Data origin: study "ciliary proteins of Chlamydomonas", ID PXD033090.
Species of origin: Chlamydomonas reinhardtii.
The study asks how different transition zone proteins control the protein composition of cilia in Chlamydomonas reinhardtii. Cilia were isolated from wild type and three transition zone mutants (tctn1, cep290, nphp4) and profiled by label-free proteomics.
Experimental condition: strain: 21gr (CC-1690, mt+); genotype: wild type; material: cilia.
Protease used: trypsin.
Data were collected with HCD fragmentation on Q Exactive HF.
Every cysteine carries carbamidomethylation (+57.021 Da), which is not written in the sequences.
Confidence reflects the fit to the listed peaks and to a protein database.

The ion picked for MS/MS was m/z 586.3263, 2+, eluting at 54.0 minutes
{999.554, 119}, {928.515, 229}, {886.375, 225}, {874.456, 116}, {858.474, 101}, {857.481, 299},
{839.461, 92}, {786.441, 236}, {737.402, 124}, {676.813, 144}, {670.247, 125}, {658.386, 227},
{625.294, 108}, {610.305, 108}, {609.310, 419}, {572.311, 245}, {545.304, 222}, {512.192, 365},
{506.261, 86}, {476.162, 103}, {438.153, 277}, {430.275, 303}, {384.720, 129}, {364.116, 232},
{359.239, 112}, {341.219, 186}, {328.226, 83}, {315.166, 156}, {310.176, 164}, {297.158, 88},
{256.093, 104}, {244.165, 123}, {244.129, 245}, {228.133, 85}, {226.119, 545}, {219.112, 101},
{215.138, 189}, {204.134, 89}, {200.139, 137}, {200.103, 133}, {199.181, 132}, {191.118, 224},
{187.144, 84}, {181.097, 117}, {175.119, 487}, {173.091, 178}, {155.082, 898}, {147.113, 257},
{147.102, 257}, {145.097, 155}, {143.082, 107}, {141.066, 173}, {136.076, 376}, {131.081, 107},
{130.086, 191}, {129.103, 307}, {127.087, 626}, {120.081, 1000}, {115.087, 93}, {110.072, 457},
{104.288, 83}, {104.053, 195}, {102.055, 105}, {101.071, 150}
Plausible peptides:
- ATAAAQLDAAIR (99%)
Formula: C49H86N16O17; Calculated mass: 1170.6357 Da; Precursor error: +2.0 ppm; Intensity explained: 35%; Protein: Uncharacterized protein (CHLRE_06g275950v5, A0A2K3DNN1); Protein's organism: Chlamydomonas reinhardtii; Observed mass: 1170.638 Da
Peak labels: [(101.071, "immonium Q"), (145.097, "a2"), (155.082, "b2-H2O"), (173.091, "b2"), (175.119, "y1"), (226.119, "b3-H2O"), (244.129, "b3"), (297.158, "b4-H2O"), (315.166, "b4"), (359.239, "y3"), (384.720, "y7-H2O²⁺"), (430.275, "y4"), (545.304, "y5"), (658.386, "y6"), (786.441, "y7"), (839.461, "y8-H2O"), (857.481, "y8"), (928.515, "y9"), (999.554, "y10")]